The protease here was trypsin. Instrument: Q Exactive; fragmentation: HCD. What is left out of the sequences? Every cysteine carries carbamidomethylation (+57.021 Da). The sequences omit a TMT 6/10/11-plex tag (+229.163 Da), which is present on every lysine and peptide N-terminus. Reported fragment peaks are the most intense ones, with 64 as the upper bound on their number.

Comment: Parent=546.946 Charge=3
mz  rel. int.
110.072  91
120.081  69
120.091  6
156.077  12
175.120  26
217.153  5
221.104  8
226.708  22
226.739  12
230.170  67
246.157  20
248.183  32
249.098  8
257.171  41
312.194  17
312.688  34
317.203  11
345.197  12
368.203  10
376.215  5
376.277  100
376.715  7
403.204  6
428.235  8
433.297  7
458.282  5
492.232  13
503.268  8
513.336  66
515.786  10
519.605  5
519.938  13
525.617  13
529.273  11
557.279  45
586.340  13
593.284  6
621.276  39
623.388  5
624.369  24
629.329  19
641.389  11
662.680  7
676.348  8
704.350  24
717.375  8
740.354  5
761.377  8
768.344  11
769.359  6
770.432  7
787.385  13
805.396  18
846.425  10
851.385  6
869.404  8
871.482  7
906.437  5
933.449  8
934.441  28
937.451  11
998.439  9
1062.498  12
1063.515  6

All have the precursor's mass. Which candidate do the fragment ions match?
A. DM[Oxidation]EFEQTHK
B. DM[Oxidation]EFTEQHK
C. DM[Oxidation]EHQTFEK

It is B, DM[Oxidation]EFTEQHK. Matched ions (b and y): 8 for A, 12 for B and 4 for C.

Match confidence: probable
Explained peaks:
110.072 → imm(H)
120.081 → imm(F)
230.170 → whole tag
257.171 → y2++
312.688 → y3-NH3++
317.203 → a1
345.197 → b1
376.277 → y1
376.715 → y4-H2O++
428.235 → b2-CH4SO
492.232 → b2
513.336 → y2
525.617 → precursor-CH4SO+++
557.279 → b3-CH4SO
593.284 → a3
621.276 → b3
623.388 → y3-H2O
624.369 → y3-NH3
641.389 → y3
704.350 → b4-CH4SO
740.354 → a4
768.344 → b4
769.359 → b4 13C
770.432 → y4
805.396 → b5-CH4SO
851.385 → b5-H2O
869.404 → b5
871.482 → y5
934.441 → b6-CH4SO
998.439 → b6
1062.498 → b7-CH4SO
1063.515 → b7-CH4SO 13C